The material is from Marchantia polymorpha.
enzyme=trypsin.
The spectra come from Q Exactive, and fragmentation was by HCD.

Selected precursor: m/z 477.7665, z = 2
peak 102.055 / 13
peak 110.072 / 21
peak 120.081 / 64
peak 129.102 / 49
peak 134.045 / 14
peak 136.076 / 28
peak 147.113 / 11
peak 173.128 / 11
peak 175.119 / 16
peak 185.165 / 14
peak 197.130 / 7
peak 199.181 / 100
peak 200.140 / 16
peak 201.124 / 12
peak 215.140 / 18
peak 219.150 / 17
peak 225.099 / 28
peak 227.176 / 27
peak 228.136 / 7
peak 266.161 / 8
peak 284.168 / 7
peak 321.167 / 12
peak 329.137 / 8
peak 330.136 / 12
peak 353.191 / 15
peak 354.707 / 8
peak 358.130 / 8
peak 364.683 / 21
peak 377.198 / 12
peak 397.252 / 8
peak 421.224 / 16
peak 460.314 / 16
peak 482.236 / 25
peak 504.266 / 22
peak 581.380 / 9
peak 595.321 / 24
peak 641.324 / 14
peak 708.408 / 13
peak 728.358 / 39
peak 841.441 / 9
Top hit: LLSHKELD
How sure: very strong, 99%
Molecular formula: C42H71N11O14
Calculated mass: 953.5182 Da
Error: +0.3 ppm
Intensity explained: 55%
Bond coverage: 6 of 7
Peptide ends: one end was not made by the enzyme
Peak annotations: 102.055: imm E | 110.072: imm H | 134.045: y1 | 173.128: LS-28 internal | 199.181: a2 | 201.124: LS internal | 225.099: SH internal | 227.176: b2 | 266.161: HK internal | 321.167: y5^2 | 353.191: SHK internal | 354.707: b6^2 | 364.683: y6^2 | 421.224: y7^2 | 482.236: SHKE internal | 504.266: y4 | 641.324: y5 | 708.408: b6 | 728.358: y6 | 841.441: y7